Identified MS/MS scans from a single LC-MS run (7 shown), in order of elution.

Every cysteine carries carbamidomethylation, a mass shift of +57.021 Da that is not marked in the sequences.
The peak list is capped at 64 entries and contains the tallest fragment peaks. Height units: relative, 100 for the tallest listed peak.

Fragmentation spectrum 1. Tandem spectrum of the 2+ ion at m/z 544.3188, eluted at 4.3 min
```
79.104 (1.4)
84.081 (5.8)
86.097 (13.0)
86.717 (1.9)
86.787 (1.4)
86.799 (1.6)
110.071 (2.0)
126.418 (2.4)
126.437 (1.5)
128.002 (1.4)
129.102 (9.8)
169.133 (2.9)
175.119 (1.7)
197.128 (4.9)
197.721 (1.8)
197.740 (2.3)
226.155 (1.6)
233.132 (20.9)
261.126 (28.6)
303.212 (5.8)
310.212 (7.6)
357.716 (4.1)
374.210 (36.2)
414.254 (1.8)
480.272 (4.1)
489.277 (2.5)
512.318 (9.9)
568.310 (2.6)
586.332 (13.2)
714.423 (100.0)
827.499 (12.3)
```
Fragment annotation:
303.212,y2+
489.277,y4+
714.423,y6+
357.716,y6++
827.499,y7+
414.254,y7++
261.126,b2+
374.210,b3+
129.102,y1-H2O+
197.128,b2-CH4SO+
310.212,b3-CH4SO+
233.132,a2+
512.318,precursor-CH4SO++
226.155,internal PK
84.081,K-NH3 immonium
86.097,L/I immonium
Proposed peptides:
#1 M[Oxidation]LIPKADRK, 0.98
Bonds covered: 4 of 8; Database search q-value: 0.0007; Species: Sordaria macrospora; Measured neutral mass: 1086.623 Da

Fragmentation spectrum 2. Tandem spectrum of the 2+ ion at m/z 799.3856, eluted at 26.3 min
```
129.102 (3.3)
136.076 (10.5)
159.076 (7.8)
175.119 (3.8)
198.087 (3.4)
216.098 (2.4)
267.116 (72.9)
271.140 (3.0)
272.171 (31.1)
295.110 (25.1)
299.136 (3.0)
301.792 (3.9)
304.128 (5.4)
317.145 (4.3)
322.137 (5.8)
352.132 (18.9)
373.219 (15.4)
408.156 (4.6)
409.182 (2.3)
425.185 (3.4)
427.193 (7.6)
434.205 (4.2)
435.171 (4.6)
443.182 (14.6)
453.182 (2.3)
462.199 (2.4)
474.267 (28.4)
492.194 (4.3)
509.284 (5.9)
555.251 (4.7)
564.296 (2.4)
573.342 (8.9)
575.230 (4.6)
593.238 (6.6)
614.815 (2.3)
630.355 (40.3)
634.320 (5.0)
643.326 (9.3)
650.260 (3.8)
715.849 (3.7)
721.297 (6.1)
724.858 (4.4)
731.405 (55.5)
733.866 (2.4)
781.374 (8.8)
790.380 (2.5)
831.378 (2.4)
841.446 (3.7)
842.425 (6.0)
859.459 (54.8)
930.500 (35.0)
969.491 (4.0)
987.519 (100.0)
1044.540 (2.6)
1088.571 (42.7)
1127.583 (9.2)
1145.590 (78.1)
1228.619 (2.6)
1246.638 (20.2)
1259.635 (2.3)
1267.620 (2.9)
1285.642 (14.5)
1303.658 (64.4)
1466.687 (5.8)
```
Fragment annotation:
175.119,y1+
272.171,y2+
373.219,y3+
474.267,y4+
630.355,y6+
731.405,y7+
859.459,y8+
930.500,y9+
987.519,y10+
1088.571,y11+
1145.590,y12+
1246.638,y13+
1303.658,y14+
733.866,y15++
295.110,b2+
352.132,b3+
453.182,b4+
841.446,y8-H2O+
1127.583,y12-H2O+
564.296,y12-H2O++
1228.619,y13-H2O+
614.815,y13-H2O++
1285.642,y14-H2O+
643.326,y14-H2O++
724.858,y15-H2O++
435.171,b4-H2O+
492.194,b5-H2O+
593.238,b6-H2O+
650.260,b7-H2O+
721.297,b8-H2O+
267.116,a2+
425.185,a4+
790.380,precursor-H2O++
159.076,internal GT
198.087,internal GTG-H2O
216.098,internal GTG
304.128,internal YGT-H2O
317.145,internal GTGT
322.137,internal YGT
136.076,Y immonium
Proposed peptides:
#1 MYGTGTGAQTGVTTPR, 0.99
Bonds covered: 14 of 15; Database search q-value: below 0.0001; Species: Sordaria macrospora; Measured neutral mass: 1596.757 Da

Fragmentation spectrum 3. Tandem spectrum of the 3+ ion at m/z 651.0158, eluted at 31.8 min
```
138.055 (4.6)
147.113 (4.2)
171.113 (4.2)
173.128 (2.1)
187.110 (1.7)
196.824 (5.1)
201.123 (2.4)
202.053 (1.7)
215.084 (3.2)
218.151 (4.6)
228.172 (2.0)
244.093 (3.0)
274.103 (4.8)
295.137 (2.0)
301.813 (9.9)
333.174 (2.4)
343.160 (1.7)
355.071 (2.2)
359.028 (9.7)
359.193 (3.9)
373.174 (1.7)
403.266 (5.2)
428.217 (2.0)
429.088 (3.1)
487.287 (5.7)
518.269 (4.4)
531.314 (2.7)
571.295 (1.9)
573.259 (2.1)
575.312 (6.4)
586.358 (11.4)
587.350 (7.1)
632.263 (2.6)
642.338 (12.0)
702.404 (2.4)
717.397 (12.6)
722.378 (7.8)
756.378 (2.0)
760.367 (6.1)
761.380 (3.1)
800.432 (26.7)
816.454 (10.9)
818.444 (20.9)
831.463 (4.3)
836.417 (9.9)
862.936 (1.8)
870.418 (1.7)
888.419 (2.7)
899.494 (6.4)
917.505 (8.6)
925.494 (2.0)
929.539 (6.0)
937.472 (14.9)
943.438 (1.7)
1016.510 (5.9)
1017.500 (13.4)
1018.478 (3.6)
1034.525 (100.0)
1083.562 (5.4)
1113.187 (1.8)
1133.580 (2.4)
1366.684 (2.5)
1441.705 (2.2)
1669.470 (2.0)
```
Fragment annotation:
147.113,y1+
403.266,y3+
575.312,y5+
722.378,y6+
836.417,y7+
937.472,y8+
1034.525,y9+
1133.580,y10+
228.172,b2+
487.287,b5+
586.358,b6+
717.397,b7+
818.444,b8+
917.505,b9+
1016.510,y9-H2O+
1017.500,y9-NH3+
800.432,b8-H2O+
899.494,b9-H2O+
171.113,internal AV
173.128,internal VT-CO
201.123,internal VT
359.193,internal VTSA
632.263,internal PTNFGD
Proposed peptides:
#1 KVTSAVMTVPTNFGDKQK, 0.99
Bonds covered: 12 of 17; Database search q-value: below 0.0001; Species: Sordaria macrospora; Measured neutral mass: 1950.026 Da
Apparently also in the isolation window: ASDVIGAQTAQLK (2+, m/z 651.36): b3+ 274.103, b4+ 373.174, y8+ 816.454, y9+ 929.539

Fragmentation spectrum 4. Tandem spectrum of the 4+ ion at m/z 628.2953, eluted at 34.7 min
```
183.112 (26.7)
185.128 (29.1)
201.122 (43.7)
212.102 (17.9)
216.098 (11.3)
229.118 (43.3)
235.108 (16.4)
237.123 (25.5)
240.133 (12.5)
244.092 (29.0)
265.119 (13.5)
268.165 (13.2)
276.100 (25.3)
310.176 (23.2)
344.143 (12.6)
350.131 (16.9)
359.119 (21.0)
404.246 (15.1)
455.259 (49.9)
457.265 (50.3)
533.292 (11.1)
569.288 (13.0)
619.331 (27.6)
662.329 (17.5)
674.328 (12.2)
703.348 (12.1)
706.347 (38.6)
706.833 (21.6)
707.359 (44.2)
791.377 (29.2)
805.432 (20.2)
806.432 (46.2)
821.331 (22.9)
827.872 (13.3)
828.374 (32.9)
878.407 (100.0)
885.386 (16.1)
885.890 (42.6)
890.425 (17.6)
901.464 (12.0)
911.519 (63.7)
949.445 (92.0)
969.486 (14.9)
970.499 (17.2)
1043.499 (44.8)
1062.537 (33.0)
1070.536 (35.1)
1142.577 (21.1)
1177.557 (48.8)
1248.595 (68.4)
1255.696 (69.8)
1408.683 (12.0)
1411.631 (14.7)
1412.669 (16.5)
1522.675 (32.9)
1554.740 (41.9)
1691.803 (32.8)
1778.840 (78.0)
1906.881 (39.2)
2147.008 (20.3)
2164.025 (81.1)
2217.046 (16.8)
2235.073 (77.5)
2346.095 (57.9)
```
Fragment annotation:
310.176,y2+
569.288,y5+
1554.740,y13+
1691.803,y14+
1778.840,y15+
1906.881,y16+
2164.025,y19+
2235.073,y20+
276.100,b2+
2147.008,y19-NH3+
2217.046,y20-H2O+
2346.095,y21-NH3+
212.102,b2-CH4SO+
216.098,internal AGS
268.165,internal PLG
Proposed peptides:
#1 M[Oxidation]QAGSLQSHFNDRENPLGTTYK, 0.90
Bonds covered: 8 of 21; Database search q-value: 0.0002; Species: Sordaria macrospora; Measured neutral mass: 2509.152 Da
Apparently also in the isolation window: LDDQYADLASEEEKEK (3+, m/z 628.29): b2+ 229.118, b3+ 344.143, y3+ 404.246, y4+ 533.292, y5+ 662.329, y6+ 791.377, b7+ 821.331, y7+ 878.407, y8+ 949.445, y10+ 1177.557, y11+ 1248.595

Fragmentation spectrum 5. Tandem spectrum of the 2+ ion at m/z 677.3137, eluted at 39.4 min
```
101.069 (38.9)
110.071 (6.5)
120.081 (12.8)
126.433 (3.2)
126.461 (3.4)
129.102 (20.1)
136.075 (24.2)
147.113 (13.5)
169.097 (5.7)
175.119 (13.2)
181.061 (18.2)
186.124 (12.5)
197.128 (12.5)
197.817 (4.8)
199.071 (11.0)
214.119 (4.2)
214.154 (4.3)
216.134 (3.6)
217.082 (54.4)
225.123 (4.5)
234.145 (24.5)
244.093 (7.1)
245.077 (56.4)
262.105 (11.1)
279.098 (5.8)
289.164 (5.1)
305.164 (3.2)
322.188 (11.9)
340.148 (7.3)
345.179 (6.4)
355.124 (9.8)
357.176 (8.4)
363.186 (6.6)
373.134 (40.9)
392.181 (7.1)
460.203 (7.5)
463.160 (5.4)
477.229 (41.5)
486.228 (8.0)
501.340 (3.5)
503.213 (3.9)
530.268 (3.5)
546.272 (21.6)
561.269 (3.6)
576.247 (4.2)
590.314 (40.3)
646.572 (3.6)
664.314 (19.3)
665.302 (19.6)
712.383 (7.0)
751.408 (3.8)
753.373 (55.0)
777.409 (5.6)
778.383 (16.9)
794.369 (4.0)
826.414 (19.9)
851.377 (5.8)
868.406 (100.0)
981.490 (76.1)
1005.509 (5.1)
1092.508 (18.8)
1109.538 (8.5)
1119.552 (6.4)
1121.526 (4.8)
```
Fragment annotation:
147.113,y1+
234.145,y2+
363.186,y3+
477.229,y4+
590.314,y5+
753.373,y6+
868.406,y7+
981.490,y8+
1109.538,y9+
245.077,b2+
373.134,b3+
129.102,y1-H2O+
216.134,y2-H2O+
345.179,y3-H2O+
460.203,y4-NH3+
851.377,y7-NH3+
1092.508,y9-NH3+
546.272,y9-H2O++
355.124,b3-H2O+
217.082,a2+
244.093,internal NE
279.098,internal DY
357.176,internal QLD
392.181,internal LDY
136.075,Y immonium
Proposed peptides:
#1 DEQLDYLNESK, 0.99
Bonds covered: 9 of 10; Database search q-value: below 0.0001; Species: Sordaria macrospora; Measured neutral mass: 1352.613 Da

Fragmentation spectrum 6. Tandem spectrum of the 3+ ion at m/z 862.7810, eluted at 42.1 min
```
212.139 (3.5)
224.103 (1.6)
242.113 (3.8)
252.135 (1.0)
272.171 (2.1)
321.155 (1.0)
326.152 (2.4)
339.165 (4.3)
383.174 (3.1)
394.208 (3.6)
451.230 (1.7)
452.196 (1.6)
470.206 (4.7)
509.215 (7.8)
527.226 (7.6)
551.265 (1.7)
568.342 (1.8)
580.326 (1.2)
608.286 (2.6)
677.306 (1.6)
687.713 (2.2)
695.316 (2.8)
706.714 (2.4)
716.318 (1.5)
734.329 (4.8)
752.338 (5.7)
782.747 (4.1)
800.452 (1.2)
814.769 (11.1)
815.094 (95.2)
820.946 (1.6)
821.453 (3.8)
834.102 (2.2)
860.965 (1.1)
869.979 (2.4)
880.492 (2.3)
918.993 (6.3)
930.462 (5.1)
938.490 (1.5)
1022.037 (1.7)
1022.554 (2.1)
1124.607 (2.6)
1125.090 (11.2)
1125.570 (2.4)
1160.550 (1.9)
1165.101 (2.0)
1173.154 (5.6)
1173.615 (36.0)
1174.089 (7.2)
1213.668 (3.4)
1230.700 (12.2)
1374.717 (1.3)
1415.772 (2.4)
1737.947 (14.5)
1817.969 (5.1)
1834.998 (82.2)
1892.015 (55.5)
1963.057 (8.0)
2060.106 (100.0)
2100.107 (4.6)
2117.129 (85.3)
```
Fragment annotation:
880.492,y9+
1230.700,y12+
1415.772,y14+
820.946,y16++
1737.947,y17+
1834.998,y18+
1892.015,y19+
1963.057,y20+
2060.106,y21+
2117.129,y22+
242.113,b3+
339.165,b4+
470.206,b5+
527.226,b6+
695.316,b8+
752.338,b9+
1213.668,y12-NH3+
860.965,y17-NH3++
1817.969,y18-NH3+
1022.037,y21-NH3++
2100.107,y22-NH3+
224.103,b3-H2O+
321.155,b4-H2O+
452.196,b5-H2O+
509.215,b6-H2O+
677.306,b8-H2O+
734.329,b9-H2O+
252.135,internal GPP
326.152,internal PPM
383.174,internal GPPM
551.265,internal PPMGPA
Proposed peptides:
#1 SGPPMGPAGPPPQGQPPRPGVNPAVAR, 0.90
Bonds covered: 12 of 26; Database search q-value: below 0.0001; Species: Sordaria macrospora; Measured neutral mass: 2585.321 Da

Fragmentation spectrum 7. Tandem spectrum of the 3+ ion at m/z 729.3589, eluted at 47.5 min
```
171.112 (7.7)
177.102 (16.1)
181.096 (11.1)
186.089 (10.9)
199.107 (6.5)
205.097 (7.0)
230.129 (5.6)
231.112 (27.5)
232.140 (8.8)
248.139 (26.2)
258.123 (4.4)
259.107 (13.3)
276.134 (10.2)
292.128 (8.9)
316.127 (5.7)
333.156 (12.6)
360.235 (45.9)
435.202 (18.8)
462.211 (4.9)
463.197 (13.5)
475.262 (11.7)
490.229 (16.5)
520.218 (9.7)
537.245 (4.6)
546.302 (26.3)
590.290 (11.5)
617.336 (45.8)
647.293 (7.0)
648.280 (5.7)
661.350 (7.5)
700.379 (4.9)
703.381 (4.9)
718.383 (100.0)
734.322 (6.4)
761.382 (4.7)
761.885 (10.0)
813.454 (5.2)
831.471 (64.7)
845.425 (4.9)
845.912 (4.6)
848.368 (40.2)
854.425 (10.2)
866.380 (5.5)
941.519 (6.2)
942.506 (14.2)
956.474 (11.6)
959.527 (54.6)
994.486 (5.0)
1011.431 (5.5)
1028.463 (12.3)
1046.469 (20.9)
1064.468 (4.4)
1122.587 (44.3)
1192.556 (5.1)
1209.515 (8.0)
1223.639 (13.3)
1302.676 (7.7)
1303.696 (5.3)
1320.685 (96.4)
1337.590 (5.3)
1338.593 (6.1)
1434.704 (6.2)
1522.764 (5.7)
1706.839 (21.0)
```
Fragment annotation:
360.235,y3+
475.262,y4+
546.302,y5+
617.336,y6+
718.383,y7+
831.471,y8+
959.527,y9+
1122.587,y10+
1223.639,y11+
1320.685,y12+
761.382,y14++
1706.839,y16+
276.134,b2+
333.156,b3+
537.245,b5+
866.380,b8+
1064.468,b10+
700.379,y7-H2O+
813.454,y8-H2O+
941.519,y9-H2O+
942.506,y9-NH3+
1302.676,y12-H2O+
258.123,b2-H2O+
259.107,b2-NH3+
316.127,b3-NH3+
462.211,b4-H2O+
463.197,b4-NH3+
520.218,b5-NH3+
647.293,b6-H2O+
648.280,b6-NH3+
734.322,b7-H2O+
848.368,b8-H2O+
1046.469,b10-H2O+
1337.590,b12-H2O+
248.139,a2+
171.112,internal PT-CO
177.102,internal FG-CO
181.096,internal PT-H2O
186.089,internal GQ
199.107,internal PT
205.097,internal FG
292.128,internal YQ
490.229,internal PTYQ
1338.593,b12-H2O+ M+1
Proposed peptides:
#1 QFGFGQSNPTYQLTAADGRK, 0.99
Bonds covered: 15 of 19; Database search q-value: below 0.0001; Species: Sordaria macrospora; Measured neutral mass: 2185.055 Da

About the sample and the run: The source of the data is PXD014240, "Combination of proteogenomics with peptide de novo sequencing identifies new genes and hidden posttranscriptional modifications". The sample was taken from Sordaria macrospora. Sample conditions: strain: R19027 (wild type); genotype: wild type; genome: PRJNA391581; material: mycelium; time: 7 days; medium: BMM liquid medium; method: trypsin digestion, pH 8. enzyme=trypsin.